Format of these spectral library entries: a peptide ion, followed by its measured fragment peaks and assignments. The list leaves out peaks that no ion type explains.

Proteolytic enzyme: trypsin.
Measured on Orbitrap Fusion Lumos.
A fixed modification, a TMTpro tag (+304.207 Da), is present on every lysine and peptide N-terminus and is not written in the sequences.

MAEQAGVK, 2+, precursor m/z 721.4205
305.214	32	whole tag
408.260	26	a_1
436.255	81	b_1
451.320	100	y_1
479.298	9	a_2
507.292	41	b_2
550.389	26	y_2
607.409	97	y_3
608.340	13	a_3
636.334	69	b_3
678.447	63	y_4
712.417	12	prec-H2O²⁺
712.909	18	prec-NH3²⁺
736.398	15	a_4
764.392	86	b_4
789.479	18	y_5-NH3
806.506	36	y_5
807.432	10	a_5
835.430	77	b_5
892.451	67	b_6
917.540	7	y_6-H2O
935.545	26	y_6
963.523	25	a_7
991.518	70	b_7
1006.584	45	y_7
Match probability: 99%

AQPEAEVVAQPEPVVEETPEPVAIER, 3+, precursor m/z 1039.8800
169.133	14	int. PV-CO
171.113	6	int. VA
175.119	5	y_1
197.128	10	int. PV
199.107	8	int. TP
201.087	10	int. EA
227.102	26	int. PE
229.119	4	int. EV
296.197	10	int. PVV
298.139	10	int. PEA
304.162	7	y_2
324.155	6	int. PEP
355.162	6	int. QPE
376.252	11	b_1
423.224	12	int. PEPV
425.239	10	int. EPVV
427.183	18	int. PEAE
488.283	10	y_4
504.310	90	b_2
522.291	6	int. PEPVV
554.281	6	int. PVVEE
655.329	8	int. PVVEET
684.402	30	y_6
730.406	33	b_4
773.904	4	y_14-H2O²⁺
782.914	6	y_14²⁺
801.442	26	b_5
902.490	5	a_6
910.497	67	y_8
930.485	100	b_6
950.991	5	y_17-H2O²⁺
1011.542	35	y_9
1029.552	53	b_7
1128.620	32	b_8
1140.587	19	y_10
1199.659	24	b_9
1269.630	36	y_11
1327.722	22	b_10
1368.700	23	y_12
1553.812	6	b_12
1564.817	42	y_14
1790.914	62	y_16
1901.952	6	y_17-NH3
Match probability: 99%

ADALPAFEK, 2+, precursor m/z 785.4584
305.214	16	whole tag
348.258	5	a_1
376.252	11	b_1
451.320	48	y_1
491.279	42	b_2
534.323	5	a_3
562.316	50	b_3
580.363	14	y_2
647.405	19	a_4
675.399	75	b_4
727.431	16	y_3
776.461	11	prec-H2O²⁺
843.489	13	b_6
895.520	100	y_5
990.553	5	b_7
1008.605	10	y_6
1079.641	12	y_7
1194.663	7	y_8
Match probability: 99%

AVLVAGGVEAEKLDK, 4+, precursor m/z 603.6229
186.087	5	int. AGG
201.087	2	int. EA
214.118	3	int. GGV
228.134	2	int. VAG
229.118	3	int. VE
285.156	3	int. VAGG
305.214	13	whole tag
343.161	3	int. GGVE
376.251	13	b_1
447.326	4	a_2
451.320	28	y_1
475.320	48	b_2
556.370	20	y_4²⁺
560.411	4	a_3
562.352	8	int. EK
566.347	36	y_2
588.404	100	b_3
620.892	19	y_5²⁺
633.389	9	int. AEK
656.410	29	y_6²⁺
679.431	24	y_3
687.472	55	b_4
711.926	6	y_7-H2O²⁺
720.931	35	y_7²⁺
758.509	15	b_5
762.432	6	int. EAEK
798.977	5	y_9²⁺
815.530	10	b_6
827.487	16	y_10²⁺
863.005	9	y_11²⁺
872.552	37	b_7
971.624	3	b_8
Match probability: 99%

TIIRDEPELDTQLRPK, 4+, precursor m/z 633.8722
227.102	4	int. EP
230.114	4	int. TQ
274.690	8	y_2²⁺
305.215	4	whole tag
394.770	9	b_4²⁺
406.262	6	b_1
451.320	15	y_1
452.283	27	b_5²⁺
516.803	59	b_6²⁺
519.345	18	b_2
523.835	100	y_6²⁺
548.372	56	y_2
629.851	25	b_8²⁺
637.891	17	y_8²⁺
662.370	14	b_14³⁺
686.391	12	b_9²⁺
743.906	84	b_10²⁺
750.937	71	y_10²⁺
815.459	14	y_11²⁺
858.459	17	b_12²⁺
886.530	10	b_5-NH3
906.482	3	b_13-NH3²⁺
915.000	7	b_13²⁺
915.499	8	b_13²⁺ iso1
942.509	7	y_13-NH3²⁺
984.535	4	b_14-NH3²⁺
993.059	3	b_14²⁺
1015.570	8	b_6-NH3
Match probability: 99%

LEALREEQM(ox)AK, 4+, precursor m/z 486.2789
305.215	29	whole tag
418.299	27	b_1
451.321	100	y_1
508.808	12	b_6²⁺
522.355	50	y_2
547.340	23	b_2
564.321	9	b_7-H2O²⁺
573.330	93	b_7²⁺
618.373	9	b_3
628.846	11	b_8-NH3²⁺
637.356	74	b_8²⁺
Match probability: 99%